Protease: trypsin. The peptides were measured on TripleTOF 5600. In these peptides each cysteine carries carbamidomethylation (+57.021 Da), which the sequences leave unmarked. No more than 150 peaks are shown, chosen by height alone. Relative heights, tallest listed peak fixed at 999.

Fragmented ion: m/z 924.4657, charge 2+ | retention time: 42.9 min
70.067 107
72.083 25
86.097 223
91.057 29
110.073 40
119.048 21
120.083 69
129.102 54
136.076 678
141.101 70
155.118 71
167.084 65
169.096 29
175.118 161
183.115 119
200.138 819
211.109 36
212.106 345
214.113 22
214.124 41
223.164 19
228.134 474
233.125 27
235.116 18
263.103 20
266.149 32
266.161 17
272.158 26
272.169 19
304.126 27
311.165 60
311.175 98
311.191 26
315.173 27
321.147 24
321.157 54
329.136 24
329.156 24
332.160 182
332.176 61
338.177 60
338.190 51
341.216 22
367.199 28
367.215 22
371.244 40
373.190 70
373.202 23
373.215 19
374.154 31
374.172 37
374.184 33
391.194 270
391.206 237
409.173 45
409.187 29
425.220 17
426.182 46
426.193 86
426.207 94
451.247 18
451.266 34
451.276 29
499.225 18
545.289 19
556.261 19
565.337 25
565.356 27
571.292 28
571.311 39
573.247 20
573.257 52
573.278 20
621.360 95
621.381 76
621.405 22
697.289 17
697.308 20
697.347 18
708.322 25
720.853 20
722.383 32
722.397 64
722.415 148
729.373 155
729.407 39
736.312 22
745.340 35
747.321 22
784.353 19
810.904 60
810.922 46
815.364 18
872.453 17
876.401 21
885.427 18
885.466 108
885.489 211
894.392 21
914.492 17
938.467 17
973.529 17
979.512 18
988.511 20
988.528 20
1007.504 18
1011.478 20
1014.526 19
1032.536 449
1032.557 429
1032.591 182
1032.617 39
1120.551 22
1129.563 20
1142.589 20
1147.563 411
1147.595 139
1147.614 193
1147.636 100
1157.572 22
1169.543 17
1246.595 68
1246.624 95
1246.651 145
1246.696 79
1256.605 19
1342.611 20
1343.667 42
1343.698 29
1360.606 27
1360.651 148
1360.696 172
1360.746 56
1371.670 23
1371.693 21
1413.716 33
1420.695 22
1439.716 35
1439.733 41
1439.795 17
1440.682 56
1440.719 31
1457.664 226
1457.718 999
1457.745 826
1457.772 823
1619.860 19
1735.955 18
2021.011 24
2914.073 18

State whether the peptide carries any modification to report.
No modification to report.

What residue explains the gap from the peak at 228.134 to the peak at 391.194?
The two peaks differ by 163.060; this matches tyrosine (Y), residue mass 163.063.

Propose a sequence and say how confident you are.
NLYPNVDFYTGLIYR (near certain, 99%)

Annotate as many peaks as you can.
175.118  y1+
338.177  y2+
451.266  y3+
621.381  y5+
722.415  y6+
885.489  y7+
1032.557  y8+
1147.563  y9+
1246.651  y10+
1360.696  y11+
1457.745  y12+
729.373  y12++
810.904  y13++
228.134  b2+
391.194  b3+
321.157  y2-NH3+
1014.526  y8-H2O+
1129.563  y9-H2O+
1343.667  y11-NH3+
1439.733  y12-H2O+
720.853  y12-NH3++
211.109  b2-NH3+
373.190  b3-H2O+
374.172  b3-NH3+
200.138  a2+
263.103  internal DF
272.158  internal TGL
70.067  immonium P
72.083  immonium V
86.097  immonium L/I
120.083  immonium F
136.076  immonium Y

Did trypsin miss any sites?
Count: 0.

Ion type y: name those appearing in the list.
y1, y2, y3, y5, y6, y7, y8, y9, y10, y11, y12 and y13.

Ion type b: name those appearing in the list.
b2 and b3.